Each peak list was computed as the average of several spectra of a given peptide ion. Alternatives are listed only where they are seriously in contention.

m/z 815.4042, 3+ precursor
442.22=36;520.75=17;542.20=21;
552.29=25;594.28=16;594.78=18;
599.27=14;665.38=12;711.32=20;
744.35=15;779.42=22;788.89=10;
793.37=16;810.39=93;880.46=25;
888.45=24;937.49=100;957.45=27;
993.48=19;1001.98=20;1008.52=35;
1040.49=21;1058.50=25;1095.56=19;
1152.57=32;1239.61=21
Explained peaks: 442.22 -> b4, 552.29 -> y4, 665.38 -> y5, 711.32 -> b7, 744.35 -> y14^2, 779.42 -> y6, 793.37 -> b8-NH3, 810.39 -> b8, 880.46 -> y7, 937.49 -> y8, 957.45 -> b9, 993.48 -> y19-NH3^2, 1001.98 -> y19^2, 1008.52 -> y9, 1040.49 -> b10-H2O, 1058.50 -> b10, 1095.56 -> y10, 1152.57 -> y11, 1239.61 -> y12
Peptide: VNLDPDGVFTFSGSAGTNLYELK [99%]
Calculated monoisotopic mass: 2443.1907 Da
Bond coverage: 14 of 22
Order not shown by the fragments: V1-D4, P5-G7, Y20-K23

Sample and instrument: Source species: Zea mays. MS/MS fragmentation: CID.